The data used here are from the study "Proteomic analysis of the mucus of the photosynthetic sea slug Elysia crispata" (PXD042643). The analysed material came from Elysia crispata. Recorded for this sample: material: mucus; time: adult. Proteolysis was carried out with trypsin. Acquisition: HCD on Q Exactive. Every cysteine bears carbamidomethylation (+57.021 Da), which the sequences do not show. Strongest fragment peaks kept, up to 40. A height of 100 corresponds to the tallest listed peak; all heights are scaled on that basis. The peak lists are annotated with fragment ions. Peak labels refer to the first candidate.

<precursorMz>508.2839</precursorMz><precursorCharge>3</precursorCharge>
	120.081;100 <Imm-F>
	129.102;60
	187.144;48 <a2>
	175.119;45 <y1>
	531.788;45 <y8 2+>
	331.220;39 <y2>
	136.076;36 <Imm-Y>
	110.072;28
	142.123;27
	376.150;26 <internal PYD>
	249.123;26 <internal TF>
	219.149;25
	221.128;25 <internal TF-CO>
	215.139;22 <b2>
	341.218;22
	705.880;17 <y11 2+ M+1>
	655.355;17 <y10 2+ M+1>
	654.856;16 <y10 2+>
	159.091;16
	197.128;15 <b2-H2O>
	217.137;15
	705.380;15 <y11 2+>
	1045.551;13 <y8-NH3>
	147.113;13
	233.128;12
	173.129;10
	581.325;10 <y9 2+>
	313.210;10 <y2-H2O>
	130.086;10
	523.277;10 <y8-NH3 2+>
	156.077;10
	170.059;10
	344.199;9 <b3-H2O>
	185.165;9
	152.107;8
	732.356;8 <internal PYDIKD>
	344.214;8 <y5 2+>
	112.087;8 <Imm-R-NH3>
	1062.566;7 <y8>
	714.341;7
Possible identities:
1) ITFVPYDIKDRR - secure
Modifications: none
Molecular formula: C70H111N19O19
Theoretical neutral mass: 1521.8304 Da
Mass error: -0.3 ppm
Backbone bonds with an ion: 7 of 11
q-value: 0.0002
Organism: Elysia crispata
Neutral mass: 1521.830 Da
Residues whose order the peaks leave open: P5-D7, I8-D10